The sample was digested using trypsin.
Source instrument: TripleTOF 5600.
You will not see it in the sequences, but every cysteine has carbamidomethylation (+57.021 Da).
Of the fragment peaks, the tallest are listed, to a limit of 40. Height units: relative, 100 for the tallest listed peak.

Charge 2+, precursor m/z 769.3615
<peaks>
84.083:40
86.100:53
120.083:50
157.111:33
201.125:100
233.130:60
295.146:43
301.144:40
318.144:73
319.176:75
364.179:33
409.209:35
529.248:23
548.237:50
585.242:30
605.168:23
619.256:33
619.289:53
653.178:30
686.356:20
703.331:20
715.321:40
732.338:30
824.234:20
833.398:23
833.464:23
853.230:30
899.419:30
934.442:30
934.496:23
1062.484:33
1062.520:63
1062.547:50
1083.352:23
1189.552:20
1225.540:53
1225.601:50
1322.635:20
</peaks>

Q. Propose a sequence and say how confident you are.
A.
1. GGTPYGATTIAGGDGSR	high, 99%

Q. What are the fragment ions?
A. 319.176 y3+; 548.237 y6+; 619.289 y7+; 833.398 y9+; 934.442 y10+; 1062.520 y12+; 1225.601 y13+; 1322.635 y14+; 703.331 y15-H2O++; 732.338 y16-NH3++; 295.146 b4-H2O+; 318.144 int. PYG